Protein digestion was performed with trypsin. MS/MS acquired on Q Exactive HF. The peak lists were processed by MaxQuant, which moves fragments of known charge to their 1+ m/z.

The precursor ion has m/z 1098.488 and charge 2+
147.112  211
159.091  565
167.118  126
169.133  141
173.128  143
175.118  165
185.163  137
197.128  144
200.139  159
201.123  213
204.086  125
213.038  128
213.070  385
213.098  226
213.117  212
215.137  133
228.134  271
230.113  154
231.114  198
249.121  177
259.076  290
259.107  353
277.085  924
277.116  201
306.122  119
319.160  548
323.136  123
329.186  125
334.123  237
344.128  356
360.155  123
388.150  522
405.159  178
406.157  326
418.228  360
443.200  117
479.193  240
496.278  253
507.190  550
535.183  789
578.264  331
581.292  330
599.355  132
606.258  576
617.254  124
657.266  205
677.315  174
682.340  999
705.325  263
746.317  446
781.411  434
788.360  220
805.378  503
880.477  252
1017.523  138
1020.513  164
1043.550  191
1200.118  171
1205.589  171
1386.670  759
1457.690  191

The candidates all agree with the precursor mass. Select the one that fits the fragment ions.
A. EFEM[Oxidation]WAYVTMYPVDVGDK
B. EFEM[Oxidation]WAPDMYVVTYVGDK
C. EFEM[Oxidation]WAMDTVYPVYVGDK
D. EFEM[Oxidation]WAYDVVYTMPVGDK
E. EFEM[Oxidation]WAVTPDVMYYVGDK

(B)

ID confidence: 0.99
Annotation:
y1+: 147.112
imm W: 159.091
int(VT-CO): 173.128
int(VT): 201.123
a2+: 249.121
int(EM[Oxidation]-H2O): 259.076
b2-H2O+: 259.107
int(EM[Oxidation]): 277.085
b2+: 277.116
y3+: 319.160
int(M[Oxidation]W): 334.123
int(PDM): 344.128
b3-H2O+: 388.150
int(M[Oxidation]WA): 405.159
b3+: 406.157
y4+: 418.228
int(PDMY): 507.190
b4-H2O+: 535.183
y5+: 581.292
int(PDMYV): 606.258
y6+: 682.340
int(PDMYVV): 705.325
b6-CH4SO+: 746.317
y7+: 781.411
y8+: 880.477
y9+: 1043.550
y12+: 1386.670
y13+: 1457.690